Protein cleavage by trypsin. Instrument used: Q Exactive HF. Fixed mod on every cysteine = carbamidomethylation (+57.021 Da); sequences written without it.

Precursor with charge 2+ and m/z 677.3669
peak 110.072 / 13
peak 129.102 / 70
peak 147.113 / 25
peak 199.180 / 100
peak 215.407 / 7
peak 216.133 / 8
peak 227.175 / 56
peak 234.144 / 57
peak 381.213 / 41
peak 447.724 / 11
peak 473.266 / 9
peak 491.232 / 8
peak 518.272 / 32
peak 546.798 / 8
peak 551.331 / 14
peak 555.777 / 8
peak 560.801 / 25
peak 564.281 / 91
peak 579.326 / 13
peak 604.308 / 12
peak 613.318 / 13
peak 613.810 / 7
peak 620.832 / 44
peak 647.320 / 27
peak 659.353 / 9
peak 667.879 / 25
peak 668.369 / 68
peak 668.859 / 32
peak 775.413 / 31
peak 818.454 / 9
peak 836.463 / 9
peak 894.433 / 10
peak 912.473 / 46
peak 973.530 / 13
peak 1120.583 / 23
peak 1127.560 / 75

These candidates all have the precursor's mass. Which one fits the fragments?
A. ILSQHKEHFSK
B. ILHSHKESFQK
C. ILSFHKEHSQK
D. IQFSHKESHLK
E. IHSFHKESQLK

A; ILSQHKEHFSK.

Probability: 99%
Explained peaks: y1 at 147.113, y2 at 234.144, y3 at 381.213, y4 at 518.272, y5 at 647.320, y6 at 775.413, y7 at 912.473, y9 at 1127.560, y9 2+ at 564.281, y10 2+ at 620.832, b2 at 227.175, b5 at 579.326, b7 at 836.463, b8 at 973.530, b9 at 1120.583, b9 2+ at 560.801, b10 2+ at 604.308, y1-H2O at 129.102, y2-H2O at 216.133, y7-H2O 2+ at 447.724, y9-NH3 2+ at 555.777, b7-H2O at 818.454, a2 at 199.180, a5 at 551.331, precursor-H2O 2+ at 668.369, precursor-NH3 2+ at 668.859, H immonium at 110.072